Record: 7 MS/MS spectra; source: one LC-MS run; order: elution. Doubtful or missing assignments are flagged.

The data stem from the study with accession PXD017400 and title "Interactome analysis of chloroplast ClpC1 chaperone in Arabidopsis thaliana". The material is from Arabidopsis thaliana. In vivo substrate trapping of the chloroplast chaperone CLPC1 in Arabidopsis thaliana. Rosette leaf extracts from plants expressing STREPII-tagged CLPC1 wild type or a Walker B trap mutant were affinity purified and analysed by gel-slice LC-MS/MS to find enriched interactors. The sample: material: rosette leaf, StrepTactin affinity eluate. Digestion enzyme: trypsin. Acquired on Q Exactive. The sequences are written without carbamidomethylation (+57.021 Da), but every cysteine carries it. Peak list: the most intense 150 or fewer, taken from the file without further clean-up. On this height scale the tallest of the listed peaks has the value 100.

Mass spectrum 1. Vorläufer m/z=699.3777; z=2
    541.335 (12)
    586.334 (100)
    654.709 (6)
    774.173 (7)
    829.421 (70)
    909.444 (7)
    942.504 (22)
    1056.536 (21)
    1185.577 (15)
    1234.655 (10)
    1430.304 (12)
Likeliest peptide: VLENLGADPSNIR, probable
Neutral mass: 1396.741 Da
Interpreted peaks: 586.334 (y5); 829.421 (y8); 942.504 (y9); 1056.536 (y10); 1185.577 (y11)

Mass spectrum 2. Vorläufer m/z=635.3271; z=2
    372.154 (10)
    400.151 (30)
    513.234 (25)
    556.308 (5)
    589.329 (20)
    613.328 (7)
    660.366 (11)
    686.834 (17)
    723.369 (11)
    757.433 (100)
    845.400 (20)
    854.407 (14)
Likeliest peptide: [Gln->pyro-Glu]-QSSNLPAGSGQLK, probable
Neutral mass: 1268.640 Da
Interpreted peaks: 372.154 (a4); 400.151 (b4); 513.234 (b5); 589.329 (y6); 660.366 (y7); 757.433 (y8)

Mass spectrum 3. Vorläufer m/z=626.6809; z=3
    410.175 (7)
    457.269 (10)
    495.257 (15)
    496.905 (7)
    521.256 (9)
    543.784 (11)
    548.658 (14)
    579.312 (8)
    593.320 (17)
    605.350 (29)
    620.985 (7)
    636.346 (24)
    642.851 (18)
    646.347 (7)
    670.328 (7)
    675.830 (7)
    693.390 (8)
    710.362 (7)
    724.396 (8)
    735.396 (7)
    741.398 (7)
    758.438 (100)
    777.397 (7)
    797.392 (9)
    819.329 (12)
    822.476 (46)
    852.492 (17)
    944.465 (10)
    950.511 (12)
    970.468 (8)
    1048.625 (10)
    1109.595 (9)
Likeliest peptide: SM[Oxidation]KPLRLEDVVVGQYK, probable
Neutral mass: 1877.021 Da
Interpreted peaks: 495.257 (y4); 543.784 (b9^2); 593.320 (b10^2); 642.851 (b11^2); 693.390 (y6); 724.396 (int(PLRLED)); 758.438 (y13^2); 822.476 (y14^2)

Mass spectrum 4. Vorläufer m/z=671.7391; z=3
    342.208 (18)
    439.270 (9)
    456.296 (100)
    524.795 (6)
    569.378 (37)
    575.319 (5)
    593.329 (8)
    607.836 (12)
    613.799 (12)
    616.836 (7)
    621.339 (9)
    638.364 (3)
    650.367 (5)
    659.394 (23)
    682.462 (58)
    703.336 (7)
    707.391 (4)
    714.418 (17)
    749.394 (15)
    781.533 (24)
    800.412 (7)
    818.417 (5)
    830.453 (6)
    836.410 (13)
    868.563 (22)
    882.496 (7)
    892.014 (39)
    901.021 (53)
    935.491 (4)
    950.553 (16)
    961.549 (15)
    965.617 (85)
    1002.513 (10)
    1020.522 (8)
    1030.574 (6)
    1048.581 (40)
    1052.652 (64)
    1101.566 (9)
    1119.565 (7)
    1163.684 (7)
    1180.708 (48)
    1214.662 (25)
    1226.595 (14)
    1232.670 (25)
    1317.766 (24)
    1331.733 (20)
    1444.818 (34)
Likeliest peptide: LVELLQHQSPSVLIPALR, secure
Neutral mass: 2012.195 Da
Interpreted peaks: 439.270 (y4-NH3); 456.296 (y4); 524.795 (b9^2); 569.378 (y5); 607.836 (b11-H2O^2); 616.836 (b11^2); 659.394 (y12^2); 682.462 (y6); 714.418 (y13-H2O^2); 781.533 (y7); 868.563 (y8); 892.014 (y16-H2O^2); 901.021 (y16^2); 950.553 (y17^2); 961.549 (b8); 965.617 (y9); 1030.574 (b9-H2O); 1048.581 (b9); 1052.652 (y10); 1163.684 (y11-NH3); 1180.708 (y11); 1214.662 (b11-H2O); 1232.670 (b11); 1317.766 (y12); 1331.733 (b12); 1444.818 (b13)

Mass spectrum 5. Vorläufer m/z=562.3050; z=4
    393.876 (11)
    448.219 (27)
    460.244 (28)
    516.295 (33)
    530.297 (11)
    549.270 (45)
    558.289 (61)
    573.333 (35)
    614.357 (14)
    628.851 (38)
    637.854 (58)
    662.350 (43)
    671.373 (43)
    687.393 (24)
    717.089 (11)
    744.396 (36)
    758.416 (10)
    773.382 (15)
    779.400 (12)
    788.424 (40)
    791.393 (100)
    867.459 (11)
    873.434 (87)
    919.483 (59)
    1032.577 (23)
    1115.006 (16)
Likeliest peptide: GSDKGILSDVELLKEITDASR, secure
Neutral mass: 2245.191 Da
Interpreted peaks: 448.219 (y4); 460.244 (y8^2); 530.297 (a6); 549.270 (y5); 558.289 (b6); 573.333 (y10^2); 628.851 (y11-H2O^2); 637.854 (y11^2); 662.350 (y6); 671.373 (b7); 687.393 (y12^2); 758.416 (b8); 773.382 (y7-H2O); 779.400 (y14-H2O^2); 788.424 (y14^2); 791.393 (y7); 873.434 (b9); 919.483 (y8); 1032.577 (y9)

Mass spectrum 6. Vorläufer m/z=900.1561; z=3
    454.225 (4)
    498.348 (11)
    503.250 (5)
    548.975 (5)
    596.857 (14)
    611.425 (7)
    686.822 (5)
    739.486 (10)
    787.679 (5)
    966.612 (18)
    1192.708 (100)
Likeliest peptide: DVPEIYVQGFSTGLPENLQLPLLR, uncertain
Neutral mass: 2697.446 Da
Interpreted peaks: 503.250 (int(PEIY)); 596.857 (y10^2); 611.425 (y5); 739.486 (y6); 966.612 (y8); 1192.708 (y10)

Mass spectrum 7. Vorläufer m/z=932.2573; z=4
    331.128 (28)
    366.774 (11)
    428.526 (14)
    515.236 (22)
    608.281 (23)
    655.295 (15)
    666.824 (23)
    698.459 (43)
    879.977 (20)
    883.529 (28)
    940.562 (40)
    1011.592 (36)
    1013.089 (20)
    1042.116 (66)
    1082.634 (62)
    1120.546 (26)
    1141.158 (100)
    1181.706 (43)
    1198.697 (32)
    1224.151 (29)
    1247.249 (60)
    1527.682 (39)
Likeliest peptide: TNDLAGDGTTTSVVLAQGFIAEGVKVVAAGANPVLITR, probable
Neutral mass: 3725.000 Da
Interpreted peaks: 331.128 (b3); 515.236 (b5); 698.459 (y6); 883.529 (y8); 940.562 (y9); 1011.592 (y10); 1013.089 (y20^2); 1082.634 (y11); 1141.158 (y23^2); 1181.706 (y12); 1247.249 (y25^2)